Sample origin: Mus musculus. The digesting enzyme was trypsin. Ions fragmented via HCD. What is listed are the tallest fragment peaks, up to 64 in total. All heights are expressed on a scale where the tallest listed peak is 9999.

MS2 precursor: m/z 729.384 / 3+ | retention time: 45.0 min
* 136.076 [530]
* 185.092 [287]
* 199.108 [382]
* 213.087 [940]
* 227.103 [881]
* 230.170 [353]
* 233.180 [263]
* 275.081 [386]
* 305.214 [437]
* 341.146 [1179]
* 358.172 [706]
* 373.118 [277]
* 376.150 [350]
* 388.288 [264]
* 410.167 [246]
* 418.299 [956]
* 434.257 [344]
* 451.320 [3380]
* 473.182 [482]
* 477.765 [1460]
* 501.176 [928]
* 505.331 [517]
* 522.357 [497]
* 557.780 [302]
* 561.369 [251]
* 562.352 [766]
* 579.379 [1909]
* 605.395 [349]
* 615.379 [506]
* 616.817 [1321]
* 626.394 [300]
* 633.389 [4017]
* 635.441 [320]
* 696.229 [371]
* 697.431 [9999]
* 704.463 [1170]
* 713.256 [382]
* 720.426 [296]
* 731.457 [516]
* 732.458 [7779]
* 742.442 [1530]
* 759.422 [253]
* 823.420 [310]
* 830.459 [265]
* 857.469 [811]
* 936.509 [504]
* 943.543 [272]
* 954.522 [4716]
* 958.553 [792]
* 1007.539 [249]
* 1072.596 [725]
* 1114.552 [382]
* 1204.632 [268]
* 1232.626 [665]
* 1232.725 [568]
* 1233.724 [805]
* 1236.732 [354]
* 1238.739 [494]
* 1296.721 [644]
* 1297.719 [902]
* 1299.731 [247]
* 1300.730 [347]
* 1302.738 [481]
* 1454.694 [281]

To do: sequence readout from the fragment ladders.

The precursor ion (m/z 729.384, charge 3+) has a neutral mass of 2185.130 Da.

y series, read from the C-terminus, beginning at water plus a proton (19.018):
y1 451.320: +432.302 = K(+304.21)
y2 579.379: +128.059 = Q
y3 742.442: +163.063 = Y
y4 857.469: +115.027 = D
y5 954.522: +97.053 = P
y6 1114.552: +160.030 = C(+57.02)
y 1454.694: +340.142 = a stretch of undetermined residues
Gap between the last y ion and the whole peptide (MH+): 731.44 = a stretch of undetermined residues

Stepping through the b ions from the N-terminus, beginning from a proton (1.007):
b1 418.299: +417.292 = L/I with the terminal +304.21
b2 505.331: +87.032 = S
b3 633.389: +128.058 = Q
b4 732.458: +99.069 = V
b6 958.553: +226.095 = possibly E + P (order not shown)
b7 1072.596: +114.043 = N
b8 1232.626: +160.030 = C(+57.02)

Combined: (+304.21)-LSQV(226.095 Da)NC(+57.02)PDYQK(+304.21). These steps give only the mass of each gap. Leu and Ile weigh the same, so both are written L.

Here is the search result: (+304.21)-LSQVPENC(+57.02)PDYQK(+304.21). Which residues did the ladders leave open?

226.095 = PE (calculated 226.095)
The peptide's calculated mass is 2185.133 Da.

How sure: firm, 99%
Assignments:
- 136.076: imm(Y)
- 185.092: internal PD-CO
- 199.108: internal PE-CO
- 213.087: internal PD
- 227.103: internal PE
- 275.081: internal NC(+57.02)
- 305.214: intact tag
- 341.146: internal PEN
- 373.118: internal C(+57.02)PD
- 376.150: internal PDY
- 418.299: b1
- 451.320: y1
- 477.765: y5++
- 501.176: internal PENC(+57.02)
- 505.331: b2
- 557.780: y6++
- 561.369: y2-H2O
- 562.352: y2-NH3
- 579.379: y2
- 605.395: a3
- 615.379: b3-H2O
- 633.389: b3
- 704.463: a4
- 713.256: internal PENC(+57.02)PD
- 732.458: b4
- 742.442: y3
- 857.469: y4
- 936.509: y5-H2O
- 954.522: y5
- 958.553: b6
- 1072.596: b7
- 1114.552: y6
- 1204.632: a8
- 1232.626: b8
- 1454.694: y9